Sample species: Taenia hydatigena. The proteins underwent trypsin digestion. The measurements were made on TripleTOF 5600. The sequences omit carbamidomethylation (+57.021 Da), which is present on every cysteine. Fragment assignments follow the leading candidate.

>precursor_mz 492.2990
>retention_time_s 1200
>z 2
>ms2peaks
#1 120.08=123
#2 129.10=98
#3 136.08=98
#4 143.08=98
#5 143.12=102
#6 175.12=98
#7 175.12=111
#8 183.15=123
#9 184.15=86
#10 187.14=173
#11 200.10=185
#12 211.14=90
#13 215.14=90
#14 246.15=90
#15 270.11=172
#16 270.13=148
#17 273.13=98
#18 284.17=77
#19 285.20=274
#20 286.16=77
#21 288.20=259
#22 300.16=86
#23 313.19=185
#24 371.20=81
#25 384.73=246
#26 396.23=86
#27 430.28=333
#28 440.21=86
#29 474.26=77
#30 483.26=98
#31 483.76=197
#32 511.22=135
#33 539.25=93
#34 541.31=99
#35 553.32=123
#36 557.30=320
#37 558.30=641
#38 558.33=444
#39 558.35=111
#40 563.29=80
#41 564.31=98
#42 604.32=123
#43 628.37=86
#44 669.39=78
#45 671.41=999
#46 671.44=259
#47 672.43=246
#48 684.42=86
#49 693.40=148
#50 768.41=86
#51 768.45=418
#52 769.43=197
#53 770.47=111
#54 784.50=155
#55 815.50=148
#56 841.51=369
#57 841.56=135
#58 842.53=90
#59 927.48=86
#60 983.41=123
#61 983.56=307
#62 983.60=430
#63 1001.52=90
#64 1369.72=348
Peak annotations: 430.28 = y4+, 558.33 = y5+ +Q, 671.41 = y6+ +L, 784.50 = y7+ +I, 841.51 = y8+ +G, 143.08 = b2+ +AA, 200.10 = b3+ +G, 313.19 = b4+ +I, 541.31 = y5-NH3+, 693.40 = b8-NH3+, 983.60 = parent+
Top candidate: AAGILQGVVR
Estimated confidence: 90%
Alternative assignments: none close
Theoretical neutral mass: 982.5924 Da
Matched intensity: 30%
Bond coverage: 5 of 9
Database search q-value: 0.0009
Protein match: protein disulfide-isomerase (TcWFU_003841, A0ABR4QKM0)
Residues: 66-75
Neutral mass: 982.583 Da